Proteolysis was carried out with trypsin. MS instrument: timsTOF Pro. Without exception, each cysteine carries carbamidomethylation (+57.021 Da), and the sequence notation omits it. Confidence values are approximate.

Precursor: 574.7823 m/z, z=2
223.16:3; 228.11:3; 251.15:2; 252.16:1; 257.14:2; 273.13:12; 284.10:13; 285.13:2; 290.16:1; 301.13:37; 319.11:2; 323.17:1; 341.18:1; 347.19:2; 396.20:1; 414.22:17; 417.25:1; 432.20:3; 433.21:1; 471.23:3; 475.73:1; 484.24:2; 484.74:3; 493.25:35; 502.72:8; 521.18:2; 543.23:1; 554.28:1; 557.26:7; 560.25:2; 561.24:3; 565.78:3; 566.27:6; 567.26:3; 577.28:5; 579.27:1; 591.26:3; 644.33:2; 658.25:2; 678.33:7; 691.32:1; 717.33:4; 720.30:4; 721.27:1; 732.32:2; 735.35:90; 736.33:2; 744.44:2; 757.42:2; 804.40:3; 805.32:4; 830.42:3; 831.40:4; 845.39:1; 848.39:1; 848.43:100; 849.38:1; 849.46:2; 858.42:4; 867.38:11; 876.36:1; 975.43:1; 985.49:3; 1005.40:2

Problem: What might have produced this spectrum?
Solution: YHLGTCIER (99%)

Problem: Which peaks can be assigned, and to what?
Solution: 273.13 a2+; 301.13 b2+; 396.20 b3-H2O+; 414.22 b3+; 417.25 y3+; 471.23 b4+; 484.24 y8-H2O++; 484.74 y8-NH3++; 493.25 y8++; 554.28 b5-H2O+; 560.25 y4-NH3+; 565.78 prec-H2O++; 566.27 prec-NH3++; 577.28 y4+; 678.33 y5+; 717.33 y6-H2O+; 732.32 b6+; 735.35 y6+; 830.42 y7-H2O+; 831.40 y7-NH3+; 845.39 b7+; 848.43 y7+; 985.49 y8+

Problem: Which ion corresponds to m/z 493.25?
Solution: The peak at m/z 493.25 belongs to y8++, i.e. the last 8 residues (HLGTCIER), charge 2+.

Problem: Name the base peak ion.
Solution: Ion: y7+. m/z: 848.43. Corresponds to the last 7 residues (LGTCIER), charge 1+.

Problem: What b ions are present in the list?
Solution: b2, b3, b4, b6 and b7.